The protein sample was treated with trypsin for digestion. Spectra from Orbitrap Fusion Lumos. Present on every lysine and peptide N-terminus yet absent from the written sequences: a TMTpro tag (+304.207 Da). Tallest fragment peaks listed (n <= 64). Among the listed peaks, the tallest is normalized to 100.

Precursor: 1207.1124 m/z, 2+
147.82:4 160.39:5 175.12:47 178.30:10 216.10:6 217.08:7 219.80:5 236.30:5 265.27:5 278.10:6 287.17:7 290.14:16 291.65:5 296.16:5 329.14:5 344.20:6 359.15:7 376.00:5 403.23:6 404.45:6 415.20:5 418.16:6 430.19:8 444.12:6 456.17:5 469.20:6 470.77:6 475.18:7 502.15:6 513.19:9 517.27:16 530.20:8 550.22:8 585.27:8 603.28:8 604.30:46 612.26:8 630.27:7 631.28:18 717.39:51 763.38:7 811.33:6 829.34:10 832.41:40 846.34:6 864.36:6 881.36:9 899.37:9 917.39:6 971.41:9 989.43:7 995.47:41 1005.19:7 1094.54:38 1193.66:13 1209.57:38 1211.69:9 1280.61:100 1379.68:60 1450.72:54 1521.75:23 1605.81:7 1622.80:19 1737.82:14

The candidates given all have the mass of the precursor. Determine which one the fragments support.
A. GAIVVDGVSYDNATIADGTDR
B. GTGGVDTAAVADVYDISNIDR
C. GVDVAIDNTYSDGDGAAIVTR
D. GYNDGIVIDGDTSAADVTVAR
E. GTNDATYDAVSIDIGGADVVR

B - GTGGVDTAAVADVYDISNIDR.

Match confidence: secure, 99%
Identified fragments: y11 at 1280.61, y12 at 1379.68, y13 at 1450.72, y6 at 717.39, y1 at 175.12, y5 at 604.30, y8 at 995.47, y7 at 832.41, y9 at 1094.54, y10 at 1209.57, y14 at 1521.75, y15 at 1622.80, y4 at 517.27, y2 at 290.14, y16 at 1737.82, int(DISN) at 430.19, int(DT) at 217.08, int(DTAA) at 359.15, int(TGG) at 216.10, y3 at 403.23, int(GGVD) at 329.14